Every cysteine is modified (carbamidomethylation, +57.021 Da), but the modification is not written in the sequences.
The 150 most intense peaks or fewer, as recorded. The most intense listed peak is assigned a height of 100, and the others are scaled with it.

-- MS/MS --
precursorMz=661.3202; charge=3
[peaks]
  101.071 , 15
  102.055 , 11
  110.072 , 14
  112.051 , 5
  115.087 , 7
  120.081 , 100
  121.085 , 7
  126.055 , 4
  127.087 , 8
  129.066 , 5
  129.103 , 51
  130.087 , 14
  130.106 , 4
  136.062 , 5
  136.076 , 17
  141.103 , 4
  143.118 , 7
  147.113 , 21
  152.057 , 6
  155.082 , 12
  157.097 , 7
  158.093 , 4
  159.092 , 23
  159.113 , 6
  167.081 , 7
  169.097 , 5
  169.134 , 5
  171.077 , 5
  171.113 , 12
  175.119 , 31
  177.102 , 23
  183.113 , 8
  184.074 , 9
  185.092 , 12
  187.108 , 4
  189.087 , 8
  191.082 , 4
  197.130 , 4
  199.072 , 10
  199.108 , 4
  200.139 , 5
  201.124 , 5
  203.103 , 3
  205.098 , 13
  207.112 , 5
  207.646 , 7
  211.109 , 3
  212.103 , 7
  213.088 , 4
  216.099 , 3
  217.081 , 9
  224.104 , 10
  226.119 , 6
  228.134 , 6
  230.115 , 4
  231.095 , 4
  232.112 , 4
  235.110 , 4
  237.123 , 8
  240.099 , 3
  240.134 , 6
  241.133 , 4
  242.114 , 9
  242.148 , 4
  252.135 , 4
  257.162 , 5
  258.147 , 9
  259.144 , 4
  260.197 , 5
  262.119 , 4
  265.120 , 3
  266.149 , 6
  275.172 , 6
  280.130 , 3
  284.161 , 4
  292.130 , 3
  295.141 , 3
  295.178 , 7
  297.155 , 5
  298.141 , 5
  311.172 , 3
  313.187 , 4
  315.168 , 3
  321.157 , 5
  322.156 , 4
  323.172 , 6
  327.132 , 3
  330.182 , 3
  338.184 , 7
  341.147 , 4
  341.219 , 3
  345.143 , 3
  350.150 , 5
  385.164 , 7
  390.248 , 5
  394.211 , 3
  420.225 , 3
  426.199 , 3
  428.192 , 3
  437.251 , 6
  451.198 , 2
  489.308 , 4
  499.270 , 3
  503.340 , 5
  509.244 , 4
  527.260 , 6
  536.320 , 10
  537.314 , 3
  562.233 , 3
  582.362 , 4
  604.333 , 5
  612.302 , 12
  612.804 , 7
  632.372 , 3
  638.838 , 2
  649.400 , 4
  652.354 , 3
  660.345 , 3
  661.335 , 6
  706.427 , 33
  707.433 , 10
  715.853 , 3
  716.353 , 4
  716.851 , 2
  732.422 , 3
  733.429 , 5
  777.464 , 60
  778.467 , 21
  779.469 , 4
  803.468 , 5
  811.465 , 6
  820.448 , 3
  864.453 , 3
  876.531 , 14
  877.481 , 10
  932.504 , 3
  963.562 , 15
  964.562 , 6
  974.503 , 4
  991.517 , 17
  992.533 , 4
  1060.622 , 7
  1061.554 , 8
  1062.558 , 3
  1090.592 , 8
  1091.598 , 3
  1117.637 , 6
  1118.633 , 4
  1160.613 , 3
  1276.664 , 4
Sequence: LGFSEQCVEEAKDTIQK [strong, 90%]
Modified residues: only the fixed ones
Molecular formula: C84H136N22O31S
Intensity explained: 26%
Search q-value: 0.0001
Protein match: Succinate--CoA ligase [ADP-forming] subunit beta, mitochondrial (tca-9, Q9P567)
Protein positions: 210-226
Precursor neutral mass: 1980.939 Da
What each peak is:
101.071,Q immonium
102.055,E immonium
120.081,F immonium
121.085,F immonium M+1
129.103,y1-H2O
130.087,y1-NH3
130.106,y1-H2O M+1
143.118,a2
147.113,y1
171.113,b2
257.162,y2-H2O
258.147,y2-NH3
275.172,y2
489.308,y4
604.333,y5
715.853,y12-H2O²⁺
716.353,y12-NH3²⁺
716.851,y12-NH3²⁺ M+1
732.422,y6
803.468,y7
932.504,y8
1061.554,y9
1062.558,y9 M+1
1160.613,y10

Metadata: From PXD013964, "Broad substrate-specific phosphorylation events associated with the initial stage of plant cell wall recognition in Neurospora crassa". Source species: Neurospora crassa. Enzymatic digestion was performed using trypsin. Tandem mass spectra were obtained on Q Exactive.